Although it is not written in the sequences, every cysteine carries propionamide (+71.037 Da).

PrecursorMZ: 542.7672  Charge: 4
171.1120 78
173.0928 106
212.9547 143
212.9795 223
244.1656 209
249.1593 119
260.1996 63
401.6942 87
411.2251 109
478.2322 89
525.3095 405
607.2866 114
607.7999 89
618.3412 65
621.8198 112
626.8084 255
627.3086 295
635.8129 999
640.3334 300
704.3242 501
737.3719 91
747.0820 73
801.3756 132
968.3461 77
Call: LYQGHLREESGPPPESM(ox)PK (probable, 90%)
Elemental formula: C94H146N26O31S
Theoretical neutral mass: 2167.0368 Da
Precursor mass error: +1.3 ppm
Bond coverage: 6 of 18
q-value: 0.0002
Precursor neutral mass: 2167.040 Da
Fragment assignments:
m/z 635.8129: b11²⁺
m/z 704.3242: y6
m/z 640.3334: y6-CH4SO
m/z 627.3086: b11-NH3²⁺
m/z 626.8084: b11-H2O²⁺
m/z 244.1656: y2
m/z 801.3756: y7
m/z 249.1593: a2
m/z 607.2866: y5
m/z 478.2322: y4

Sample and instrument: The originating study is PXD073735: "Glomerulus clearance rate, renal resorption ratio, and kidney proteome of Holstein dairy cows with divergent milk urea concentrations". Species sampled: Bos taurus. The sample: strain: German Holstein; material: kidney cortex and medulla; medium: total mixed ration, 15% crude protein. Digestion of the proteins employed trypsin. Measured on Q Exactive HF.